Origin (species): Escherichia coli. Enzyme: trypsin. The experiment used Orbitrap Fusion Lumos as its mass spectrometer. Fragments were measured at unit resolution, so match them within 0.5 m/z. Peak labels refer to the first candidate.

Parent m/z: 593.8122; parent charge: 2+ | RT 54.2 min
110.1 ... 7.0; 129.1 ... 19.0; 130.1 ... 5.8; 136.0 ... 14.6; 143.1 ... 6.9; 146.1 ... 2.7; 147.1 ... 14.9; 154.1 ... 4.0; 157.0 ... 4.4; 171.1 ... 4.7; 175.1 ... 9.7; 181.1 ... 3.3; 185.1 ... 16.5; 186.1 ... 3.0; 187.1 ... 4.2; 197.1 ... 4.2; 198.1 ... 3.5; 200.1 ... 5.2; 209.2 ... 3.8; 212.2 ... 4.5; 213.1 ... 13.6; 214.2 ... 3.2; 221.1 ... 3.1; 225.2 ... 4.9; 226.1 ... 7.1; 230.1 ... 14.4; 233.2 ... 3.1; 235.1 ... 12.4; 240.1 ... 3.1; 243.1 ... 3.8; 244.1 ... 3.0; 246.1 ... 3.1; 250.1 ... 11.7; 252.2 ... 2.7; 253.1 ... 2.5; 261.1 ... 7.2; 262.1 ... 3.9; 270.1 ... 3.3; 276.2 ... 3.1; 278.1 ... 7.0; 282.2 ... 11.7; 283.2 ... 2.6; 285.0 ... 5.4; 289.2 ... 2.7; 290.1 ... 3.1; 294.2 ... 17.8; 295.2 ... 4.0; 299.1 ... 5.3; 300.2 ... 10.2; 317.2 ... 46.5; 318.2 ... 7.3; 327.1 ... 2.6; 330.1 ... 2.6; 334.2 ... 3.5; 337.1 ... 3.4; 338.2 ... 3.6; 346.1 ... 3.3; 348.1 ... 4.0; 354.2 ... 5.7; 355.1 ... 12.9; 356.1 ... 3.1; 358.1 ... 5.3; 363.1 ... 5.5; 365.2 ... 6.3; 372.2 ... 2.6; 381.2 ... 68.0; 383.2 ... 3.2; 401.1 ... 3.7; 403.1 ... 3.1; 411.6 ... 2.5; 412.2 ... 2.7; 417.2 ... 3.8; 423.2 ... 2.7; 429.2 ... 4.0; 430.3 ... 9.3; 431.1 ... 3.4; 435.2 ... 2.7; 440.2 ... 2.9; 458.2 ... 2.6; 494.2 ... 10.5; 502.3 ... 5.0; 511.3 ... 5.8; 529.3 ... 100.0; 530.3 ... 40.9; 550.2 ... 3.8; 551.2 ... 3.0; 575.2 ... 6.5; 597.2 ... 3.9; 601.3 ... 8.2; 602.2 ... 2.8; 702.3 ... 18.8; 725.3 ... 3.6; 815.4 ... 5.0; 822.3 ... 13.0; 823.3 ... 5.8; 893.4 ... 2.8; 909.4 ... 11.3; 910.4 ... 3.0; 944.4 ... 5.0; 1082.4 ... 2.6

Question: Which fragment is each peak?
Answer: y1 = 175.1; y2 = 289.2; y3 = 417.2; y5 = 601.3; y6 = 702.3; y7 = 815.4; y8 = 944.4; b2 = 243.1; b3 = 372.2; y1-H2O = 157.0; b2-H2O = 225.2; b2-NH3 = 226.1; b3-H2O = 354.2; b3-NH3 = 355.1; b3-NH3+i = 356.1; y5+i = 602.2

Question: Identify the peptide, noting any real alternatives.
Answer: QNELTALQNR (prob. 99%)

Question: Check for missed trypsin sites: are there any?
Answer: None present.